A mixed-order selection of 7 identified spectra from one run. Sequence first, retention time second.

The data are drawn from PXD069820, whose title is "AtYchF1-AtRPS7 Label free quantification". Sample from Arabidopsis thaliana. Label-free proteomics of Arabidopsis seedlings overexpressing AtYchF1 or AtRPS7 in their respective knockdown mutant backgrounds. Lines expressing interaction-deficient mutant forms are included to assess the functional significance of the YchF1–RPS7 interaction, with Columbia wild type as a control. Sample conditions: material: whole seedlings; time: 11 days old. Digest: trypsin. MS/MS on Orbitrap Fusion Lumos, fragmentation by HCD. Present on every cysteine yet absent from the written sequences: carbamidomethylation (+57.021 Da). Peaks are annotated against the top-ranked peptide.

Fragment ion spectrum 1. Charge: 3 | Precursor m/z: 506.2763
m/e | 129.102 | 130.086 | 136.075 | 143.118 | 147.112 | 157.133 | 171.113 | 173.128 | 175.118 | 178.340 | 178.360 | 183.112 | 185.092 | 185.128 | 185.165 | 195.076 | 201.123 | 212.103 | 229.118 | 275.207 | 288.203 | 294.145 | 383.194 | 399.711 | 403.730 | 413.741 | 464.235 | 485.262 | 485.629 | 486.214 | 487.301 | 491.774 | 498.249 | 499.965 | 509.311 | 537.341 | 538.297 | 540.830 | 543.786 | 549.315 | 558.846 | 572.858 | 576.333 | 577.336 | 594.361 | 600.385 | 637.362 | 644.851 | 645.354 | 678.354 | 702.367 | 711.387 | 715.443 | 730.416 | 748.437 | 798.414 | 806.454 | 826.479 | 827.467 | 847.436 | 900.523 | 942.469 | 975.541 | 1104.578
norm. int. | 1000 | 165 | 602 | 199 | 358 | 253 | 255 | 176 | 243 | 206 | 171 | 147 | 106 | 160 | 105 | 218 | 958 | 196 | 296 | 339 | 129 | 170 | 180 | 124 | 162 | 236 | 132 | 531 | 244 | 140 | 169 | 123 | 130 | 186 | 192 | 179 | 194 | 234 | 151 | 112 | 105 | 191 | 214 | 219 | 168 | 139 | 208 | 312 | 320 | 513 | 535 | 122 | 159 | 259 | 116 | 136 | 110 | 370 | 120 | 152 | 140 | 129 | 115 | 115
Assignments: 147.112 -> y1 +K | 847.436 -> y7 | 975.541 -> y8 +K | 1104.578 -> y9 +E | 644.851 -> y11²⁺ +AI | 702.367 -> y12²⁺ +D | 229.118 -> b2 +LD | 129.102 -> y1-H2O | 130.086 -> y1-NH3 | 543.786 -> y9-H2O²⁺ | 201.123 -> a2 | 645.354 -> y11²⁺ 13C
Peptide call: LDAIEKEELETVK (secure, 99%)
RT (min): 27.5

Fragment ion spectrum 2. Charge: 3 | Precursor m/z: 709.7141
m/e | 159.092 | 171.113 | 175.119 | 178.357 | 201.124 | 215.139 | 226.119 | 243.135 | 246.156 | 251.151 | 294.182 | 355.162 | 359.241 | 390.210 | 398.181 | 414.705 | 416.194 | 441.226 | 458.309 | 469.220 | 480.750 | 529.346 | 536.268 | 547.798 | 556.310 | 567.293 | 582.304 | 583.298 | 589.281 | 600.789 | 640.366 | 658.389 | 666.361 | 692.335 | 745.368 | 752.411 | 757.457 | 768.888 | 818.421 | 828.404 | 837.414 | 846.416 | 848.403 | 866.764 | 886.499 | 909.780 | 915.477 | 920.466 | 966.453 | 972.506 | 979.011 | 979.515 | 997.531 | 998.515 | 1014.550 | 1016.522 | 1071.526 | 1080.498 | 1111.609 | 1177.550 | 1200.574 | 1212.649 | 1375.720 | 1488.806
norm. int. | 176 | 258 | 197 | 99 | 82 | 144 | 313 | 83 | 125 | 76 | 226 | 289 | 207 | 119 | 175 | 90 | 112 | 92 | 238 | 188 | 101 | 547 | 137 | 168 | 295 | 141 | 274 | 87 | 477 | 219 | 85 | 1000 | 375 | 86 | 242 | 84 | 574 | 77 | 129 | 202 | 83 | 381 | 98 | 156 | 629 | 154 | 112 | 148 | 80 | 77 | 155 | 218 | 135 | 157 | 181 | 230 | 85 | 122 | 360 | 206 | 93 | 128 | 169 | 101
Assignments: 175.119 -> y1 +R | 246.156 -> y2 +A | 359.241 -> y3 +I | 458.309 -> y4 +V | 529.346 -> y5 +A | 658.389 -> y6 +E | 757.457 -> y7 +V | 886.499 -> y8 +E | 1014.550 -> y9 +Q | 1111.609 -> y10 +P | 556.310 -> y10²⁺ | 1212.649 -> y11 +T | 1375.720 -> y12 +Y | 1488.806 -> y13 +L | 979.011 -> y17²⁺ | 171.113 -> b2 +VA | 752.411 -> b7 | 915.477 -> b8 +Y | 1016.522 -> b9 +T | 997.531 -> y9-NH3 | 547.798 -> y10-NH3²⁺ | 998.515 -> b9-H2O | 226.119 -> int(PQ) | 251.151 -> int(HL) | 355.162 -> int(PQE) | 469.220 -> int(PAYH) | 582.304 -> int(PAYHL) | 745.368 -> int(PAYHLY) | 979.515 -> y17²⁺ 13C
Peptide call: VAPAYHLYTPQEVEAVIAR (secure, 99%)
Another precursor seems to contribute: LEPNEFDEWIK, charge 2, m/z 710.34; its peaks: 243.135 -> b2 | 837.414 -> y6 | 966.453 -> y7 | 1080.498 -> y8 | 1177.550 -> y9
RT (min): 52.1

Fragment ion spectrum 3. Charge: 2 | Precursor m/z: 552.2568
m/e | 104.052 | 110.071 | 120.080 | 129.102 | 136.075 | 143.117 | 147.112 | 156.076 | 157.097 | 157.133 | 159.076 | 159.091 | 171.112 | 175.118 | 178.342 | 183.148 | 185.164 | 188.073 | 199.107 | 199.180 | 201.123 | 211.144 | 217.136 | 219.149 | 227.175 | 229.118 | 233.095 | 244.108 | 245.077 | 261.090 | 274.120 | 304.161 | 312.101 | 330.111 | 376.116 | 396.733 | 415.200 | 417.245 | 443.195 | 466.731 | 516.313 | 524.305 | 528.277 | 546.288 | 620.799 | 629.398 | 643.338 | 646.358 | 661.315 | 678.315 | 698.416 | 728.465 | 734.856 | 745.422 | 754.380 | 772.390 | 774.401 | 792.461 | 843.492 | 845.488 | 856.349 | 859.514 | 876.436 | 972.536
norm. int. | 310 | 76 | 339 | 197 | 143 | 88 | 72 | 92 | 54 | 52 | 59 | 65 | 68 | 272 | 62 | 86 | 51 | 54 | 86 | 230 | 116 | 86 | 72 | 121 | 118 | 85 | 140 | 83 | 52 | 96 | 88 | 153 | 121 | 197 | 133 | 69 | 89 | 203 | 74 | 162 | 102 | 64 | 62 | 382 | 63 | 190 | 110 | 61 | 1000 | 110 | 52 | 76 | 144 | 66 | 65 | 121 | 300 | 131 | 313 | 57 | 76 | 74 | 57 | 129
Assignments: 175.118 -> y1 +R | 304.161 -> y2 +E | 417.245 -> y3 +I | 546.288 -> y4 +E | 661.315 -> y5 +D | 774.401 -> y6 +L | 330.111 -> b3 +(-17.03)-QSM | 443.195 -> b4 +L | 528.277 -> y4-H2O | 312.101 -> b3-H2O | 415.200 -> a4 | 104.052 -> Imm-M
Peptide call: (-17.03)-QSMLDEIER (secure, 99%)
Another precursor seems to contribute: MEDVLEVLR, charge 2, m/z 552.29; its peaks: 261.090 -> b2 | 376.116 -> b3 | 516.313 -> y4 | 629.398 -> y5 | 728.465 -> y6 | 843.492 -> y7 | 972.536 -> y8
RT (min): 49.7

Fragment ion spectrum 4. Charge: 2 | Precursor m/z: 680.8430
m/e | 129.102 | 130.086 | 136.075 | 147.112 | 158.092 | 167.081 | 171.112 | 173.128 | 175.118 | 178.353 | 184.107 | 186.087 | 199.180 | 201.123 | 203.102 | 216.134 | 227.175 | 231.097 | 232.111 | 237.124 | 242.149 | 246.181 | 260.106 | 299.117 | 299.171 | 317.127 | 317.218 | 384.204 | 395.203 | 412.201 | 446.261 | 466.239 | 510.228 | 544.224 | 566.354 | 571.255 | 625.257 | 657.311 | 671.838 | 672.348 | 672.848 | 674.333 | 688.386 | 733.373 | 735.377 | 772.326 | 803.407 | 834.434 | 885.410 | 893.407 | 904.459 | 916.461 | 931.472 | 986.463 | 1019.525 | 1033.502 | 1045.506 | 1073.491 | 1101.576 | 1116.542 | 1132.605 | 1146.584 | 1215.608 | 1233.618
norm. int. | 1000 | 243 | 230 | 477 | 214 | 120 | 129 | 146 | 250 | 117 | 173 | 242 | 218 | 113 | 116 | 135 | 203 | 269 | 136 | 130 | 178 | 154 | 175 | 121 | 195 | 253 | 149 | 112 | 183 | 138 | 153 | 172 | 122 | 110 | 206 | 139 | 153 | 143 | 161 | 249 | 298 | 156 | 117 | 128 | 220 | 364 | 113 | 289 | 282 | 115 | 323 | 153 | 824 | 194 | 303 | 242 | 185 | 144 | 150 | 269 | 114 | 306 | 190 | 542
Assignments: 147.112 -> y1 +K | 733.373 -> y6 | 931.472 -> y8 +PT | 466.239 -> y8²⁺ | 1101.576 -> y10 +GL | 260.106 -> b2 +QM | 317.127 -> b3 +G | 129.102 -> y1-H2O | 130.086 -> y1-NH3 | 299.117 -> b3-H2O | 412.201 -> b4-H2O | 232.111 -> a2 | 671.838 -> precursor-H2O²⁺ | 544.224 -> int(PTSEE) | 657.311 -> int(PTSEEL)
Peptide call: QMGLPTSEELQK (secure, 99%)
Another precursor seems to contribute: SSNSTLFDDYGR, charge 2, m/z 681.30; its peaks: 175.118 -> y1 | 395.203 -> y3 | 510.228 -> y4 | 625.257 -> y5 | 772.326 -> y6 | 885.410 -> y7 | 1073.491 -> y9
RT (min): 30.1

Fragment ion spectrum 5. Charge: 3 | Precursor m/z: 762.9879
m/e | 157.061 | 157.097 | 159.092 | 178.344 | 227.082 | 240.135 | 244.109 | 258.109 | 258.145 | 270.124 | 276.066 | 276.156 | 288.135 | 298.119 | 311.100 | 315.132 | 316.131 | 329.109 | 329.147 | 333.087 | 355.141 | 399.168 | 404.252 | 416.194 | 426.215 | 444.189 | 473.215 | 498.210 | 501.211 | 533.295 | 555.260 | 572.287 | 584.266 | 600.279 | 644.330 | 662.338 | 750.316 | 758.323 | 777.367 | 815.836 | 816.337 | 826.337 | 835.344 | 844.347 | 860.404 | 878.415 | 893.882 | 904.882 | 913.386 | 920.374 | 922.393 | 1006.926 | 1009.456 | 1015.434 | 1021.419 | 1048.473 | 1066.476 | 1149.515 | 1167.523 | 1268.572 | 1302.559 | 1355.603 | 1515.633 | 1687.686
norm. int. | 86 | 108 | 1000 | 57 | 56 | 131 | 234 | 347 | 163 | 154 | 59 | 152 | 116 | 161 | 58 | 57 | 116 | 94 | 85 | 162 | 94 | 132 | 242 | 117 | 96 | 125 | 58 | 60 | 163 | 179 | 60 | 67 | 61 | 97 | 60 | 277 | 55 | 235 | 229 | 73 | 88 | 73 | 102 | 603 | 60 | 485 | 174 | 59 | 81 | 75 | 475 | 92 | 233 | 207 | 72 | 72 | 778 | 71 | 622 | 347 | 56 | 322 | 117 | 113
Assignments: 276.156 -> y2 +EK | 404.252 -> y3 +K | 533.295 -> y4 +E | 662.338 -> y5 +E | 777.367 -> y6 +D | 878.415 -> y7 +T | 1009.456 -> y8 +M | 1066.476 -> y9 +G | 1167.523 -> y10 +T | 584.266 -> y10²⁺ | 1268.572 -> y11 +T | 1355.603 -> y12 +S | 1515.633 -> y13 +C | 758.323 -> y13²⁺ | 815.836 -> y14²⁺ +D | 1687.686 -> y15 +G | 844.347 -> y15²⁺ | 893.882 -> y16²⁺ +V | 922.393 -> y17²⁺ +G | 1015.434 -> y18²⁺ +W | 258.109 -> b3 +GAE | 444.189 -> b4 +W | 501.211 -> b5 +G | 600.279 -> b6 +V | 258.145 -> y2-H2O | 644.330 -> y5-H2O | 860.404 -> y7-H2O | 1048.473 -> y9-H2O | 1149.515 -> y10-H2O | 835.344 -> y15-H2O²⁺ | 913.386 -> y17-H2O²⁺ | 1006.926 -> y18-NH3²⁺ | 416.194 -> a4 | 473.215 -> a5 | 572.287 -> a6 | 157.097 -> int(GV) | 244.109 -> int(WG) | 276.066 -> int(DC) | 288.135 -> int(EW-CO) | 298.119 -> int(EW-H2O) | 316.131 -> int(EW) | 329.147 -> int(GVGD) | 333.087 -> int(GDC) | 159.092 -> Imm-W | 816.337 -> y14²⁺ 13C
Peptide call: GAEWGVGDCSTTGMTDEEKEK (secure, 99%)
RT (min): 25.2

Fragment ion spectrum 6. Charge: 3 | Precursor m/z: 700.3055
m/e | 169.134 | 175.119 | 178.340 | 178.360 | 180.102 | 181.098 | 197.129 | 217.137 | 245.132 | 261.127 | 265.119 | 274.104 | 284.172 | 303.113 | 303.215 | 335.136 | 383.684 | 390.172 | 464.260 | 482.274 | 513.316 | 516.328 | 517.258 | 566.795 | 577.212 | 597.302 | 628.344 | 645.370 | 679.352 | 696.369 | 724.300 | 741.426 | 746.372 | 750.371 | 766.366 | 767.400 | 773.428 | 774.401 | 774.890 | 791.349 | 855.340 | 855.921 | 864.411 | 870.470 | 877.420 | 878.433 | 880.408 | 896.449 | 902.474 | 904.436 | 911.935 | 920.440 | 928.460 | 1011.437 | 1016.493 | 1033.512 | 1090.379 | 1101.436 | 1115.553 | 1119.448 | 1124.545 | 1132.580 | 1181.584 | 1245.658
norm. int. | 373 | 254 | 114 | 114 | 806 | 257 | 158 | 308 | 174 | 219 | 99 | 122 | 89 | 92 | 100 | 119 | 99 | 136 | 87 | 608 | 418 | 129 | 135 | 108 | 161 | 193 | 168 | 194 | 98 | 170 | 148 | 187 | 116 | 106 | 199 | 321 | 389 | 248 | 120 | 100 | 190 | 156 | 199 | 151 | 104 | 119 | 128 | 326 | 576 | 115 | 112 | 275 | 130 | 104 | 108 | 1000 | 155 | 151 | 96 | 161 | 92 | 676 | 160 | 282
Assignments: 284.172 -> y2 +HK | 482.274 -> y4 +PT | 597.302 -> y5 +D | 696.369 -> y6 +V | 767.400 -> y7 +A | 896.449 -> y8 +E | 1124.545 -> y10 +DI | 1181.584 -> y11 +G | 1090.379 -> b10 | 464.260 -> y4-H2O | 679.352 -> y6-NH3 | 750.371 -> y7-NH3 | 878.433 -> y8-H2O
Peptide call: YCDGSSFTGDIEAVDPTHK (secure, 99%)
Another precursor seems to contribute: LM(+15.99)EYGNMLVMEQENVKR, charge 3, m/z 700.67; its peaks: 175.119 -> y1 | 261.127 -> b2 | 303.215 -> y2 | 390.172 -> b3 | 516.328 -> y4 | 645.370 -> y5 | 724.300 -> b6 | 773.428 -> y6 | 855.340 -> b7 | 902.474 -> y7 | 1033.512 -> y8 | 1132.580 -> y9 | 1245.658 -> y10
RT (min): 37.8

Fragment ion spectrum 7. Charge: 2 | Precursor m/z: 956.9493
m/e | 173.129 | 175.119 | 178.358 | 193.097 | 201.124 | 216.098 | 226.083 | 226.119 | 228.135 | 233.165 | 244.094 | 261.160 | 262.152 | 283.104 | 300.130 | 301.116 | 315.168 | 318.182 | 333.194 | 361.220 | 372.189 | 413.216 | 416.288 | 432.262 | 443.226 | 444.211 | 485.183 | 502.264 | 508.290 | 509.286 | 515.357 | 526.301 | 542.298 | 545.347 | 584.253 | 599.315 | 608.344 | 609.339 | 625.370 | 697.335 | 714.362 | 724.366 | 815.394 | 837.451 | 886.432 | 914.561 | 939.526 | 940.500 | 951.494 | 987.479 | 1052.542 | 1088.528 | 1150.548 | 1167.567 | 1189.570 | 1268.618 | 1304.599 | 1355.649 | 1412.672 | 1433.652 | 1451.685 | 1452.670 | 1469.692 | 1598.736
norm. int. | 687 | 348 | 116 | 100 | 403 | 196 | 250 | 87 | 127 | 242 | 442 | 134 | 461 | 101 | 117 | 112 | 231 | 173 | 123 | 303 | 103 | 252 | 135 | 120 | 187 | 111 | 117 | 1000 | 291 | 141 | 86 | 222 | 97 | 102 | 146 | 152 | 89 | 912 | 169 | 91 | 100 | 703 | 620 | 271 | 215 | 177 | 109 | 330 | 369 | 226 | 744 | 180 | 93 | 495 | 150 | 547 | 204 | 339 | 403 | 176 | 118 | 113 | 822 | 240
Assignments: 175.119 -> y1 +R | 262.152 -> y2 +S | 361.220 -> y3 +V | 508.290 -> y4 +F | 609.339 -> y5 +T | 724.366 -> y6 +D | 837.451 -> y7 +I | 951.494 -> y8 +N | 1052.542 -> y9 +T | 1167.567 -> y10 +D | 1268.618 -> y11 +T | 1355.649 -> y12 +S | 1412.672 -> y13 +G | 1469.692 -> y14 +G | 1598.736 -> y15 +E | 201.124 -> b2 +SL | 315.168 -> b3 +N | 444.211 -> b4 +E | 1150.548 -> y10-NH3 | 1451.685 -> y14-H2O | 1452.670 -> y14-NH3 | 173.129 -> a2 | 216.098 -> int(TN) | 226.083 -> int(NE-H2O) | 228.135 -> int(LN) | 244.094 -> int(NE) | 283.104 -> int(NEG-H2O) | 301.116 -> int(NEG)
Peptide call: SLNEGGSTDTNIDTFVSR (secure, 99%)
RT (min): 37.4